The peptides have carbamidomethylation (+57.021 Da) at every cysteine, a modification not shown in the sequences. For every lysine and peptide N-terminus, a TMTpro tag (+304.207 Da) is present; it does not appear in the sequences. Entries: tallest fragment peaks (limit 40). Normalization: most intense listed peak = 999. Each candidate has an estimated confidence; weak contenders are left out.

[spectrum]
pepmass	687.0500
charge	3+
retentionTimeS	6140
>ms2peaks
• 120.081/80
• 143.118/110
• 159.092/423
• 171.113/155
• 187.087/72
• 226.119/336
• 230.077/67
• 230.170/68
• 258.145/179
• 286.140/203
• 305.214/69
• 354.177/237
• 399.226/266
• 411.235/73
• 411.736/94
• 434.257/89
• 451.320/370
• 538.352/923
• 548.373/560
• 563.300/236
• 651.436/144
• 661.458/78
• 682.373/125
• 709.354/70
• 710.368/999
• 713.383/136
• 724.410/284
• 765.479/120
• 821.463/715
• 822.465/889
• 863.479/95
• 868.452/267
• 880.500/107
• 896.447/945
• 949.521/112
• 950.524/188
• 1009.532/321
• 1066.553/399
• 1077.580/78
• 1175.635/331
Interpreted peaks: 120.08 Imm-F, 143.12 internal LG-CO, 159.09 Imm-W, 171.11 internal LG, 230.08 internal DN, 286.14 internal GLD, 305.21 intact tag, 399.23 internal LGLD, 434.26 b1, 451.32 y1, 538.35 y2, 563.30 b2, 651.44 y3, 682.37 a3, 710.37 b3, 765.48 y4, 863.48 y5-NH3, 868.45 a4, 880.50 y5, 896.45 b4, 1009.53 b5, 1066.55 b6
Shortlist: {"EEFWLGLDNLSK": 0.99}
Formula: C83[13C]14H149N17[15N]4O27
Calculated mass: 2058.1283 Da
Precursor mass error: -0.1 ppm
Intensity explained: 59%
Bonds covered: 11 of 11
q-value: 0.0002
Measured neutral mass: 2058.128 Da

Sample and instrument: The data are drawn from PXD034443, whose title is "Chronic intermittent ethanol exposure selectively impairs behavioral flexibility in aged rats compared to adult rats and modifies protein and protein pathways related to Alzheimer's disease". The sample was prepared from Rattus norvegicus. Conditions of this sample: material: hippocampus; time: young adult (8 weeks old at start); tmt mix: ethanol gavage and water gavage rats; fraction: 6. Digestion protease: trypsin. MS instrument: Q Exactive HF.